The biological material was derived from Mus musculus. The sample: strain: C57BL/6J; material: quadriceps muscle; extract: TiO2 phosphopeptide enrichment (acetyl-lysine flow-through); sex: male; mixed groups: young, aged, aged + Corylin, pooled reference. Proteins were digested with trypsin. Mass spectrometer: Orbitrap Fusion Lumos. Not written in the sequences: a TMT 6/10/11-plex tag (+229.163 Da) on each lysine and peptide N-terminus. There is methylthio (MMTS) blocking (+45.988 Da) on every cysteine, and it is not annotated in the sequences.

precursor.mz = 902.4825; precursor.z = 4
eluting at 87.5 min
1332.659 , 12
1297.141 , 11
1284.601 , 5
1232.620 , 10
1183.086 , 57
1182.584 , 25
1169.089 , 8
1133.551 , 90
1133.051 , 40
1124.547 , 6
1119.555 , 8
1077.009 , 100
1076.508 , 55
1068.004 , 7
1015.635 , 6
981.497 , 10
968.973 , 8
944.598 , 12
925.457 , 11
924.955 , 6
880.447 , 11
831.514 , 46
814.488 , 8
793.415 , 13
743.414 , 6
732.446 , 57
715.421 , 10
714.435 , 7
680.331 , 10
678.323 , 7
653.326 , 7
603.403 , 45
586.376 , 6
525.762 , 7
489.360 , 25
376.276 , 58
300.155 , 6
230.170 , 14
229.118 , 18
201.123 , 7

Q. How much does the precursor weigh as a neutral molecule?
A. The m/z less the proton mass (1.00728), all multiplied by 4, is 3605.901 Da.

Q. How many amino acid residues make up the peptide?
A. Residue count: 30.

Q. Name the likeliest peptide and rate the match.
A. TLSCLSTSTDAASVVHSTDLVVEAIVENLK
Assignment confidence: confident, 99%

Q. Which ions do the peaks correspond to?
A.
y1	376.276
y2	489.360
y3	603.403
y4	732.446
y5	831.514
y6	944.598
y7	1015.635
b4	680.331
b5	793.415
b6	880.447
b7	981.497
b10	1284.601
b16^2	924.955
b19^2	1076.508
b20^2	1133.051
b21^2	1182.584
y3-NH3	586.376
y4-H2O	714.435
y4-NH3	715.421
y5-NH3	814.488
internal-LS	201.123
internal-DL	229.118
internal-VEA	300.155
whole tag	230.170
b16^2+i	925.457
b19^2+i	1077.009
b20^2+i	1133.551
b21^2+i	1183.086

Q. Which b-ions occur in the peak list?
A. b4, b5, b6, b7, b10, b16, b19, b20 and b21.